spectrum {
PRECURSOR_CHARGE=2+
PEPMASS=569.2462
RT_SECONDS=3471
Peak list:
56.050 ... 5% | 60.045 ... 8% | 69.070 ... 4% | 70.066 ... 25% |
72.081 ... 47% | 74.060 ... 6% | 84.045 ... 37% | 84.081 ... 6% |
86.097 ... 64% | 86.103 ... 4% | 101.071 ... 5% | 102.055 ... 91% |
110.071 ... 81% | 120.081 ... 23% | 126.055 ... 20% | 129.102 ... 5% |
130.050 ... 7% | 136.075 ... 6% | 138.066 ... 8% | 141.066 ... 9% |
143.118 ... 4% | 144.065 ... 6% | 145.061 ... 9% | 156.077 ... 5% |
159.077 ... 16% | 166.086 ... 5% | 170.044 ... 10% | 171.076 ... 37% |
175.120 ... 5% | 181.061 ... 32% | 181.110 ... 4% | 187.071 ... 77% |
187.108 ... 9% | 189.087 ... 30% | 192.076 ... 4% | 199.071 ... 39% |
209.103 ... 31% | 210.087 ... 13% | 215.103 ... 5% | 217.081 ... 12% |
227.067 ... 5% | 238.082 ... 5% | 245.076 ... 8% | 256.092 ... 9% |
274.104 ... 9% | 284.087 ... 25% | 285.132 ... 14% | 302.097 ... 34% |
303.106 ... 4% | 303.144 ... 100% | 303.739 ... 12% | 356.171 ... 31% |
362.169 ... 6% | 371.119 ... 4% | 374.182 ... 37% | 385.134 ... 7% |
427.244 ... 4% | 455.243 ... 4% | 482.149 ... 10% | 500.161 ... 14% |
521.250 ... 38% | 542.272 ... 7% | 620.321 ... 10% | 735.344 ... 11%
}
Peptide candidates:
- ESGEDVFAHF - very high
PTMs: none | Elemental formula: C51H68N12O18 | Matched intensity: 73% | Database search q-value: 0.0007 | Measured neutral mass: 1136.478 Da | Termini: one end was not made by the enzyme
Peak identities: 60.045 = immonium S | 72.081 = immonium V | 84.045 = immonium E-18 | 102.055 = a1 | 110.071 = immonium H | 120.081 = immonium F | 145.061 = SG internal | 159.077 = GE-28 internal | 166.086 = y1 | 181.110 = AH-28 internal | 187.071 = GE internal | 187.108 = DV-28 internal | 189.087 = a2 | 199.071 = b2-18 | 209.103 = AH internal | 215.103 = DV internal | 217.081 = b2 | 227.067 = ED-18 internal | 245.076 = ED internal | 256.092 = b3-18 | 274.104 = b3 | 284.087 = GED-18 internal | 285.132 = y2-18 | 302.097 = GED internal | 303.144 = y2 | 356.171 = y3-18 | 362.169 = DVF internal | 374.182 = y3 | 385.134 = b4-18 | 455.243 = VFAH internal | 500.161 = b5-18 | 521.250 = y4 | 620.321 = y5 | 735.344 = y6

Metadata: Taxon: Fructobacillus tropaeoli. Experimental condition: strain: CRL 2034; material: cell-free extract; medium: MRSf; time: 24 h growth; extract: size-exclusion chromatography selenium peak fraction, trypsin digest. Protease for the digest: trypsin. Acquisition: HCD on Q Exactive HF.